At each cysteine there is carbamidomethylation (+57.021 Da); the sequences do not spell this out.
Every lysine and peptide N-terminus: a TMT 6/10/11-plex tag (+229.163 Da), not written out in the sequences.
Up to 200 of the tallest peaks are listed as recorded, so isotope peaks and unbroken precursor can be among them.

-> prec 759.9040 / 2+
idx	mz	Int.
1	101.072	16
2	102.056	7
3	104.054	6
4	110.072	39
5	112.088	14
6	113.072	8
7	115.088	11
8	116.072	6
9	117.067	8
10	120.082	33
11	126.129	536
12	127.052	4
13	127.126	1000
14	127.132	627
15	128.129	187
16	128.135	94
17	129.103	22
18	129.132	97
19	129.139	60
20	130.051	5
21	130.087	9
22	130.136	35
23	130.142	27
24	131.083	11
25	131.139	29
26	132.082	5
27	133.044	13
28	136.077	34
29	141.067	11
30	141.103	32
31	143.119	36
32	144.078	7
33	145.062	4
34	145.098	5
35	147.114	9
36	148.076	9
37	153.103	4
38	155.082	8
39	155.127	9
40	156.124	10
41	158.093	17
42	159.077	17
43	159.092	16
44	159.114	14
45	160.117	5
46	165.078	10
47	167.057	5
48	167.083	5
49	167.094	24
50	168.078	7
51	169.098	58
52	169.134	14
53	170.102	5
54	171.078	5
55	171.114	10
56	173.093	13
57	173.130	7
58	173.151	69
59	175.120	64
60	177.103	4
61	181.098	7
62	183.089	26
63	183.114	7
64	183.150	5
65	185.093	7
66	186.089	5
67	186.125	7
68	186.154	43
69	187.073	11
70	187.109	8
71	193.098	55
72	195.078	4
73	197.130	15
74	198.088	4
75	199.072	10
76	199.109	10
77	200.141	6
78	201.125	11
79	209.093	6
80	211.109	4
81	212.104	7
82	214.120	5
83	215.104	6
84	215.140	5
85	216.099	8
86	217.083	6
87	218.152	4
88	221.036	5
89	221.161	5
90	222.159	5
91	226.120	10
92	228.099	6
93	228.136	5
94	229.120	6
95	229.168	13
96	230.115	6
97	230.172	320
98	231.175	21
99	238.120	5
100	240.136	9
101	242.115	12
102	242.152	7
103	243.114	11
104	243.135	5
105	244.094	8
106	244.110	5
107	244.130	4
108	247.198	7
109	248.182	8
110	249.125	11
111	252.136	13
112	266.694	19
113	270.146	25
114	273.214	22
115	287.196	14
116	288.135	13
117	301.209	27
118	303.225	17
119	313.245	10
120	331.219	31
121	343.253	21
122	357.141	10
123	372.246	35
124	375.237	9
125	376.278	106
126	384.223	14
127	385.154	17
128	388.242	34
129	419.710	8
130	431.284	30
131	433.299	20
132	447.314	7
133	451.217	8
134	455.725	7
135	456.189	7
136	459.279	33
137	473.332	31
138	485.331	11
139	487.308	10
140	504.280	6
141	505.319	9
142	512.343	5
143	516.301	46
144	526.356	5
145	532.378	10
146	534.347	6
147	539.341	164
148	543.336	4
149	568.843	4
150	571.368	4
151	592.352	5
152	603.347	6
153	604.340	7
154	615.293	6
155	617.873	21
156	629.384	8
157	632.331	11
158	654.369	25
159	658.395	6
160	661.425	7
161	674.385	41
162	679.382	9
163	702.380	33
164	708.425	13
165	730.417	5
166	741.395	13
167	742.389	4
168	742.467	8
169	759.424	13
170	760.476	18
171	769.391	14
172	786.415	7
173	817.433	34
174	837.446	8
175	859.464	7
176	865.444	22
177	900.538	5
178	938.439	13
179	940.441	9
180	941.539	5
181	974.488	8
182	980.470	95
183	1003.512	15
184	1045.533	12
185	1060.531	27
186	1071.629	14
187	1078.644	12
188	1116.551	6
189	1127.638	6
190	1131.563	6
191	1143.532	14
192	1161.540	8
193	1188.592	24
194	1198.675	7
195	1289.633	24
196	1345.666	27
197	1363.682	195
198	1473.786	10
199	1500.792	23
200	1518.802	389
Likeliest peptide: TGAGWYDYK - 99%
Mods: only the fixed ones
Molecular formula: C66[13C]8H105N13[15N]2O19
Theoretical neutral mass: 1517.7920 Da
Bond coverage: 8 of 8
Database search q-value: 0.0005
Precursor neutral mass: 1517.793 Da
Residues the ladder does not order: none
Peak annotations:
376.278 y1
539.341 y2
654.369 y3
817.433 y4
1003.512 y5
1060.531 y6
1131.563 y7
1188.592 y8
331.219 b1
388.242 b2
459.279 b3
516.301 b4
702.380 b5
865.444 b6
980.470 b7
1143.532 b8
303.225 a1
431.284 a3
674.385 a5
837.446 a6
1518.802 prec
186.089 int. GAG
136.077 imm(Y)
159.092 imm(W)
230.172 whole tag
126.129 reporter ion
127.126 reporter ion
127.132 reporter ion
128.129 reporter ion
128.135 reporter ion
129.132 reporter ion
129.139 reporter ion
130.136 reporter ion
130.142 reporter ion
131.139 reporter ion
231.175 whole tag isotope

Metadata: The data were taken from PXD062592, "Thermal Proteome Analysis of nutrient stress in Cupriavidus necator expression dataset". Species of origin: Cupriavidus necator H16. Conditions of this sample: strain: H16; material: cells. The enzyme used for digestion was trypsin. The experiment used Q Exactive as its mass spectrometer. Charge deconvolution was applied to those fragments whose charge was readable.